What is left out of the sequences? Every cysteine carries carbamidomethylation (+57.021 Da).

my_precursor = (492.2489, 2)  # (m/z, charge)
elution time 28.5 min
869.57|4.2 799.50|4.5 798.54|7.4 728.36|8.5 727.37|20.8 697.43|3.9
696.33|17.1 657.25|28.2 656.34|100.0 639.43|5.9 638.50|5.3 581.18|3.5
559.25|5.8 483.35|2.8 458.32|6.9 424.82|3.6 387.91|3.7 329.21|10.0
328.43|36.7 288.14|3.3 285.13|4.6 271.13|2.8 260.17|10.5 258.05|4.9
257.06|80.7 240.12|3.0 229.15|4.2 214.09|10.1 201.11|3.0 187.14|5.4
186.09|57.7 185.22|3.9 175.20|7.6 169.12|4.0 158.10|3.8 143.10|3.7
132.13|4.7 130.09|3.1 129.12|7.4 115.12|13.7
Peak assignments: 175.20 y1 +R | 458.32 y4 +GPE | 559.25 y5 +T | 656.34 y6 +P | 727.37 y7 +A | 798.54 y8 +A | 869.57 y9 +A | 115.12 b1 +[Carbamyl]-A | 186.09 b2 +A | 257.06 b3 +A | 328.43 b4 +A | 638.50 y6-H2O | 639.43 y6-NH3 | 229.15 a3 | 483.35 parent-H2O²⁺ | 657.25 y6 isotope | 728.36 y7 isotope | 799.50 y8 isotope
Candidates, best first:
* [Carbamyl]-AAAAPTGPER, probability 0.90
Chemical formula: C40H66N14O15; Precursor error: +0.0 ppm; Matched intensity: 77%; Cleavages seen: 7 of 9; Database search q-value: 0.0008; Precursor neutral mass: 982.483 Da; Residues the ladder does not order: G7-E9

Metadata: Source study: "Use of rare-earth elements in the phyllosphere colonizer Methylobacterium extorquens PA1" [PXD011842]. The sample under study is from Methylorubrum extorquens PA1. Sample conditions: strain: PA1; material: bacterial cells; setting: in planta (Arabidopsis thaliana phyllosphere). Proteolysis was carried out with trypsin. These are HCD spectra acquired on Orbitrap Fusion. Fragment masses are of low resolution, good to about 0.5 m/z.